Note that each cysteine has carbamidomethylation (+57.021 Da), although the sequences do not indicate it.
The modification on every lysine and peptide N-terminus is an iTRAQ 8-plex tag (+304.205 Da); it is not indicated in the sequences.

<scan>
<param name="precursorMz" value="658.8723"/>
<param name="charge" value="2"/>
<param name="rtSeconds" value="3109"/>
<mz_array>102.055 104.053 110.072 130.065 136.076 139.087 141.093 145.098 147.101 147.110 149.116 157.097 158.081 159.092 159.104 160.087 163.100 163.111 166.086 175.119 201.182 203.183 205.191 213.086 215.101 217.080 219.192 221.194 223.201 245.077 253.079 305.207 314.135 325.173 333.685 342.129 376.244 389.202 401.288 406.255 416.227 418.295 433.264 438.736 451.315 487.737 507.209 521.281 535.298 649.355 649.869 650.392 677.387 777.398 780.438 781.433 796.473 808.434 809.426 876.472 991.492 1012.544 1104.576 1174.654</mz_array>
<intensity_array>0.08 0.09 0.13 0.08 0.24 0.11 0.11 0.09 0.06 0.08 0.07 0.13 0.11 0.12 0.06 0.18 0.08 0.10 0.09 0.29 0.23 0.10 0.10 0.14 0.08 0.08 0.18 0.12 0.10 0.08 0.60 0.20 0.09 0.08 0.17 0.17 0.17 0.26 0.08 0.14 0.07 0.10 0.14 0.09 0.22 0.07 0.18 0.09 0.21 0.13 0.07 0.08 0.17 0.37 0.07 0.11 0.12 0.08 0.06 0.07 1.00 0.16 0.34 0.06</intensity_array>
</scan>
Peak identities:
mz,ion
175.119,y1
796.473,y6
406.255,b1
521.281,b2
781.433,b4
333.685,y5-NH3^2
649.869,prec-H2O^2
305.207,cleaved tag
Peptide call: TDIFFLTR
Confidence: tentative
Alternatives: none close

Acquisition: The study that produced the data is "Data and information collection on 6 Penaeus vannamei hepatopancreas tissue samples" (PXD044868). Species of origin: Penaeus vannamei. Recorded for this sample: material: hepatopancreas; treatment: white spot syndrome virus infection; time: 12 h post infection. Protein cleavage by trypsin. The measurements were made on Q Exactive HF.